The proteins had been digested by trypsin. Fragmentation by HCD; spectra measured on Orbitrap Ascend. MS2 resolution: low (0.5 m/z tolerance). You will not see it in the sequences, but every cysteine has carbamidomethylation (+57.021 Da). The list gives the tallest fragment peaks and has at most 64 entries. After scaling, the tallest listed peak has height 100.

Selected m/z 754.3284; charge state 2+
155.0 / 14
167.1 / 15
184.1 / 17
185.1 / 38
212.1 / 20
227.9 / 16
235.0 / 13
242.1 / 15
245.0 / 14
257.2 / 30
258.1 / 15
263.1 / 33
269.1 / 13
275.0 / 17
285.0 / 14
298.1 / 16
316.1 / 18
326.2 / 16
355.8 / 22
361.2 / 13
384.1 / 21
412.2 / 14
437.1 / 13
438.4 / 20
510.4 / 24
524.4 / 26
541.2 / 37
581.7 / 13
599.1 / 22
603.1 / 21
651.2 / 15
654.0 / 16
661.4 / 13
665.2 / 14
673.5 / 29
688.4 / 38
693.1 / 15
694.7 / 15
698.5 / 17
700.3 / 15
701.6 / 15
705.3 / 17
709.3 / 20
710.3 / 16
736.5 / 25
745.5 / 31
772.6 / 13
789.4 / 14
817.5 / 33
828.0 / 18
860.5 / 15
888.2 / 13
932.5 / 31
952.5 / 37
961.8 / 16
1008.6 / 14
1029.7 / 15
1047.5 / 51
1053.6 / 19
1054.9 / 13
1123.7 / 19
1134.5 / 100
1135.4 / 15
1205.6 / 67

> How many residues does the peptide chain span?
14 residues in total.

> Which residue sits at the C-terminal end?
Arginine, i.e. R.

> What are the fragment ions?
185.1 -> y1; 298.1 -> y2; 412.2 -> y3; 541.2 -> y4; 688.4 -> y5; 817.5 -> y6; 932.5 -> y7; 1047.5 -> y8; 524.4 -> y8^2; 1134.5 -> y9; 1205.6 -> y10; 654.0 -> y11^2; 167.1 -> y1-18; 184.1 -> b3-18; 745.5 -> prec-18^2; 1135.4 -> y9 iso1

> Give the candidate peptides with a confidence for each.
GSGTASDDEFENLR[+10.0083]
Probability: 99%
Other contenders: none found